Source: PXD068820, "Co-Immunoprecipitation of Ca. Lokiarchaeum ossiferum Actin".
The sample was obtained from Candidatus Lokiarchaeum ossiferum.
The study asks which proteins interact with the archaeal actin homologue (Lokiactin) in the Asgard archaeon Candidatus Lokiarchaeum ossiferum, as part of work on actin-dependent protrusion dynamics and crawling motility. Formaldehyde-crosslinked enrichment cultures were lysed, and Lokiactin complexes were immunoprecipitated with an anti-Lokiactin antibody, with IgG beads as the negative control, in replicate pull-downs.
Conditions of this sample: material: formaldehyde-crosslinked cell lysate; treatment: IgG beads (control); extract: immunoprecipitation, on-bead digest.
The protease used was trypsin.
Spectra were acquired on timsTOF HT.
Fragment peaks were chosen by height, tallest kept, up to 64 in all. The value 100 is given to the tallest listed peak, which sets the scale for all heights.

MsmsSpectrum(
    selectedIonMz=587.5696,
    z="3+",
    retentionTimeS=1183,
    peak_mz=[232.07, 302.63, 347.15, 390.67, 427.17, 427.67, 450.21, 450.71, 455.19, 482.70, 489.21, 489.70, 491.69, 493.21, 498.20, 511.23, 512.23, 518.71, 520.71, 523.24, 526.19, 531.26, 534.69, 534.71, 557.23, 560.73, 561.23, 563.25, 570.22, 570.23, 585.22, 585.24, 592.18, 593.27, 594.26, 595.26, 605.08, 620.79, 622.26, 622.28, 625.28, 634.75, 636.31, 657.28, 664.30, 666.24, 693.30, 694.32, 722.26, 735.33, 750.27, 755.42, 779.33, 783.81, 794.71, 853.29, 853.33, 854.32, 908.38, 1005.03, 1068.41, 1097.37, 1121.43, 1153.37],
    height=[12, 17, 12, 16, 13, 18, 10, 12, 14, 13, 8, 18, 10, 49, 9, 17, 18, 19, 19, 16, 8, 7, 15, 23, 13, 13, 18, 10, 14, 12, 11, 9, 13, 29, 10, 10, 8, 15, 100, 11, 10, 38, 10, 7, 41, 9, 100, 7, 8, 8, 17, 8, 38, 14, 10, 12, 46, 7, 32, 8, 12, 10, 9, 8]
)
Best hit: GHPDSVADEC(+57.02)AEAC(+57.02)SR
Probability correct: 99%
Mods: carbamidomethylation on C10 and carbamidomethylation on C14 | Cleavages seen: 9 of 15 | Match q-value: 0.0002 | Protein: S-adenosylmethionine synthase (NEF87_002542, A0ABY6HTQ9)
Assigned peaks: 302.63 [y5-H2O(2+)], 347.15 [y6(2+)], 427.17 [y7(2+)], 491.69 [y8(2+)], 493.21 [y4], 534.71 [b10(2+)], 561.23 [b11-H2O(2+)], 570.23 [b11(2+)], 593.27 [b6], 622.26 [y5], 634.75 [b12(2+)], 636.31 [a7], 664.30 [b7], 693.30 [y6], 750.27 [b14(2+)], 779.33 [b8], 783.81 [y14(2+)], 853.33 [y7], 908.38 [b9], 1068.41 [b10], 1121.43 [b11-H2O]